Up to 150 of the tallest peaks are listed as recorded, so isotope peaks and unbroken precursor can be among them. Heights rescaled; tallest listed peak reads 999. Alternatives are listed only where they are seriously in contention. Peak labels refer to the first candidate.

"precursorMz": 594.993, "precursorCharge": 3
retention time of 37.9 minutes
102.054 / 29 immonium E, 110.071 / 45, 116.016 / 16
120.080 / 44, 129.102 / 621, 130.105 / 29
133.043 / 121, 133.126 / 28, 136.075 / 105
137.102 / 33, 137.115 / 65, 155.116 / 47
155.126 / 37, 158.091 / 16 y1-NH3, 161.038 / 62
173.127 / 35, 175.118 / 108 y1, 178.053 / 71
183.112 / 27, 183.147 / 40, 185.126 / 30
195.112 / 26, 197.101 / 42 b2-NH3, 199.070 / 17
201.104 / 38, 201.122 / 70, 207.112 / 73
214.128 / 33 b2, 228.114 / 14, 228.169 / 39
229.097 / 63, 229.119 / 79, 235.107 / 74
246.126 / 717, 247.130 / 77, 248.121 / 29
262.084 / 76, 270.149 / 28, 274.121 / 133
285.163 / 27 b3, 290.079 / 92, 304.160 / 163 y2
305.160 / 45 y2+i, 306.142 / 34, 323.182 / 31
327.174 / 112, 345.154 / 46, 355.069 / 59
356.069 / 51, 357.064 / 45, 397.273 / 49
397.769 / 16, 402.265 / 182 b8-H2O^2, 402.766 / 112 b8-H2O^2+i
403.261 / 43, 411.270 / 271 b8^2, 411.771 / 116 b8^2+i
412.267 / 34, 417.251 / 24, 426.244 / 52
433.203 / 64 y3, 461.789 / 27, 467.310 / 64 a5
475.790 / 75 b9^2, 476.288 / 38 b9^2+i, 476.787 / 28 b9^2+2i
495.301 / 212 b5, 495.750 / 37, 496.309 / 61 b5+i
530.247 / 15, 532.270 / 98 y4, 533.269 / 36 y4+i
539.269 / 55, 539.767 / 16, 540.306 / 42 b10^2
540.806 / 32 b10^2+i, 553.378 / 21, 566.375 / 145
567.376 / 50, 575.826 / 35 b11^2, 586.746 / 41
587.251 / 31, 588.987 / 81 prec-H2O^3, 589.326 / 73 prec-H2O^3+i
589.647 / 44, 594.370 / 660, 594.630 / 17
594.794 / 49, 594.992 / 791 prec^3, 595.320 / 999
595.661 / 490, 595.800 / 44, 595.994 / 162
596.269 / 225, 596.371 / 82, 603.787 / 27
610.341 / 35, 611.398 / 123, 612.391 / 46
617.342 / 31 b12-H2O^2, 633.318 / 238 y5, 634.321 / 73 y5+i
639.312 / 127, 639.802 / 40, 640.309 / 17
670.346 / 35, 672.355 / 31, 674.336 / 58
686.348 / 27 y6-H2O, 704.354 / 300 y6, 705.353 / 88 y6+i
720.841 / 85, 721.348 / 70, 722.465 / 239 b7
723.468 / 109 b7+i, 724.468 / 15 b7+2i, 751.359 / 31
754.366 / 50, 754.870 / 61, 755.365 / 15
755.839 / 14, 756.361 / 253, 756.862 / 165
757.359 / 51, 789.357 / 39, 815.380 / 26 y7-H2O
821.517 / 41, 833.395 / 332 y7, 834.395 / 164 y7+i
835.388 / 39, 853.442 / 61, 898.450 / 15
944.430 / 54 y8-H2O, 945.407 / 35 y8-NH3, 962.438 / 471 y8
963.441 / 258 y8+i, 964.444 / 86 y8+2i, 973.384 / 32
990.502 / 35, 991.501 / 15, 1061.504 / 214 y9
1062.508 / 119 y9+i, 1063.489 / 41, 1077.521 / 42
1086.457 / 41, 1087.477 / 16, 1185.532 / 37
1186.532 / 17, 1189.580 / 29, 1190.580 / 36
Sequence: GRAPLVKVEEATVEER [0.99]
Modified residues: none
Monoisotopic mass: 1781.9636 Da
Bond coverage: 12 of 15
From protein: Ensconsin (MAP7, Q14244)
Residues: 400-415
Protein's organism: Homo sapiens
Precursor neutral mass: 1781.957 Da
Residues whose order the peaks leave open: G1-R2, P4-L5, V6-K7

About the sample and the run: The sample was obtained from Homo sapiens. The digesting enzyme was trypsin. Fragmentation was done with HCD.